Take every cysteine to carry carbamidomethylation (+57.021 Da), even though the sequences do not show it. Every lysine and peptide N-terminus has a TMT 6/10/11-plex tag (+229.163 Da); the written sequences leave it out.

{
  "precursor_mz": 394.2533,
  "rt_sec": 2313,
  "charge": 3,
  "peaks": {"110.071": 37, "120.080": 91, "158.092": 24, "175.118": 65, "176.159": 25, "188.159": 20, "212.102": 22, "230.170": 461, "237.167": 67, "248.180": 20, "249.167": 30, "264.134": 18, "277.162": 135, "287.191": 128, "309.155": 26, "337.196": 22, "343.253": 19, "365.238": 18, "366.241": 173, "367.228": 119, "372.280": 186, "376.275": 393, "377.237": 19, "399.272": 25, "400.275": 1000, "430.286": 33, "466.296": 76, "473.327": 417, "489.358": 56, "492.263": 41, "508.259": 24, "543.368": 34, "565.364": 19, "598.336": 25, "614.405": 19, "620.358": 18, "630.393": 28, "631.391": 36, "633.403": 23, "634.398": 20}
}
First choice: GLPPNPK
Confidence: 0.80
Neutral mass: 1179.738 Da
Annotation:
* 212.102 = int PN
* 230.170 = tag ion
* 237.167 = y2(2+)
* 287.191 = b1
* 309.155 = int PPN
* 372.280 = a2
* 376.275 = y1
* 400.275 = b2
* 473.327 = y2

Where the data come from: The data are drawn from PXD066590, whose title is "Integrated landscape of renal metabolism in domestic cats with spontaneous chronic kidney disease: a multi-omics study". This one is from Felis catus. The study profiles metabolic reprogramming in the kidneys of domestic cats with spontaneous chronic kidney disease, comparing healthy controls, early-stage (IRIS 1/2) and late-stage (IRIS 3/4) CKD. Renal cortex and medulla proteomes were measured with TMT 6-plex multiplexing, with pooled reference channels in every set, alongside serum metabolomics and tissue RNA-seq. Sample conditions: material: kidney cortex. Peptides were produced with trypsin as the protease. The instrument in this experiment was Orbitrap Fusion Lumos.